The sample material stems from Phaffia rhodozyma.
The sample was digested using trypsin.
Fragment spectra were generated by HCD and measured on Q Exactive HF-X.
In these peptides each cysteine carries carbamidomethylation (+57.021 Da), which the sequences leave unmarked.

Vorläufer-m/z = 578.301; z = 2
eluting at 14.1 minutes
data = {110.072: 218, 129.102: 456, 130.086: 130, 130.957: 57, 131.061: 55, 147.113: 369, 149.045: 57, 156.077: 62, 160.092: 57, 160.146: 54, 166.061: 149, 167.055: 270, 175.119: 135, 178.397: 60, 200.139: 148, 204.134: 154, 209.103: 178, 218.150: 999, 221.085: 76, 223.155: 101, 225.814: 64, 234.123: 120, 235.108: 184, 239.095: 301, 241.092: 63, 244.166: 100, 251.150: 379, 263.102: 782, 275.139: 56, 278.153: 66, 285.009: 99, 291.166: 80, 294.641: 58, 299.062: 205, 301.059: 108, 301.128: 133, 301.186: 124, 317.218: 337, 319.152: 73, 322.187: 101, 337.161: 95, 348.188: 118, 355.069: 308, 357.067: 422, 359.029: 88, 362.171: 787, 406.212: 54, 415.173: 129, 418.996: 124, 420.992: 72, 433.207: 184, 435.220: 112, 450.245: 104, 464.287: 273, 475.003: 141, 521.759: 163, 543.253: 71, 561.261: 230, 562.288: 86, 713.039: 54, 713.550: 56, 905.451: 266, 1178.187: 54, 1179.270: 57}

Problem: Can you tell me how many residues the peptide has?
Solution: 10 residues in total.

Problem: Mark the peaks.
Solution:
110.072 Imm-H
129.102 y1-18
130.086 y1-17
147.113 y1
223.155 a2
251.150 b2
278.153 y2
322.187 b3
406.212 y3
450.245 b4
521.759 y9^2+
905.451 y8

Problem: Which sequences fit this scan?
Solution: LHAQNSVQMK [very strong, 99%]

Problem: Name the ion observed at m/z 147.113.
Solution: The peak at m/z 147.113 is assigned to y1, which represents the last residue (K), charge 1+.